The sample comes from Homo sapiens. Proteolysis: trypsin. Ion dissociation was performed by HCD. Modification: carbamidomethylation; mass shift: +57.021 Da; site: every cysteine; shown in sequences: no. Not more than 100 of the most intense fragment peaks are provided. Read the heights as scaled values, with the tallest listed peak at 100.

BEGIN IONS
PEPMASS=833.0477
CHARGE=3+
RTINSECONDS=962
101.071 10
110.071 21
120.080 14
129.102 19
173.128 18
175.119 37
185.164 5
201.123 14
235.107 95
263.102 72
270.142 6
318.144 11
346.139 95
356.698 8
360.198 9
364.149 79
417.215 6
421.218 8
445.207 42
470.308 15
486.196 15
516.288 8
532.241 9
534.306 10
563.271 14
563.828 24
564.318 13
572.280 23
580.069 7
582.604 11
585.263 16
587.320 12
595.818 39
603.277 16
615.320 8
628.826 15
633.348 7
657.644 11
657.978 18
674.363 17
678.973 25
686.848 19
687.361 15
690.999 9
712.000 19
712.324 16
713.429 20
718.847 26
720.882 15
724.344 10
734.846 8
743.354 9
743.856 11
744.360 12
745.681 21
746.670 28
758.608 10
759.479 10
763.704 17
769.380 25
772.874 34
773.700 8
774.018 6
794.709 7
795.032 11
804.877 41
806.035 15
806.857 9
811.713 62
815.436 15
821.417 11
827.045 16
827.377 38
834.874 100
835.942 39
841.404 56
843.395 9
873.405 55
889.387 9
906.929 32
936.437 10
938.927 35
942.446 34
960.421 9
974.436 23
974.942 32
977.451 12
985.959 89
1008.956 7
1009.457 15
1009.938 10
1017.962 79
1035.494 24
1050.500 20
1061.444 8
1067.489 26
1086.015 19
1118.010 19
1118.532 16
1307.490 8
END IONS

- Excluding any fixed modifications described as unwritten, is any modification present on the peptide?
  Yes, report oxidation on M20.

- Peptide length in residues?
  Residues: 21.

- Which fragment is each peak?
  [(175.119, "y1"), (534.306, "y4"), (595.818, "y9 2+"), (718.847, "y11 2+"), (804.877, "y13 2+"), (873.405, "y14 2+"), (938.927, "y15 2+"), (974.436, "y16 2+"), (1017.962, "y17 2+"), (1067.489, "y18 2+"), (712.000, "y18 3+"), (1118.010, "y19 2+"), (745.681, "y19 3+"), (794.709, "y20 3+"), (263.102, "b2"), (364.149, "b3"), (889.387, "b8"), (1061.444, "b10"), (1307.490, "b12"), (470.308, "y4-CH4SO"), (686.848, "y11-CH4SO 2+"), (772.874, "y13-CH4SO 2+"), (841.404, "y14-CH4SO 2+"), (906.929, "y15-CH4SO 2+"), (942.446, "y16-CH4SO 2+"), (985.959, "y17-CH4SO 2+"), (1008.956, "y17-H2O 2+"), (1009.457, "y17-NH3 2+"), (1035.494, "y18-CH4SO 2+"), (1086.015, "y19-CH4SO 2+"), (346.139, "b3-H2O"), (445.207, "b4-H2O"), (532.241, "b5-H2O"), (603.277, "b6-H2O"), (235.107, "a2"), (811.713, "precursor-CH4SO 3+"), (827.045, "precursor-H2O 3+"), (827.377, "precursor-NH3 3+"), (173.128, "int(TV-CO)"), (201.123, "int(TV)"), (101.071, "imm(Q)"), (110.071, "imm(H)"), (120.080, "imm(F)"), (974.942, "y16 2+ M+1")]

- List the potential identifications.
  DFTVSAMHGDMDQKERDVIM(+15.99)R
Chance of being right: 0.98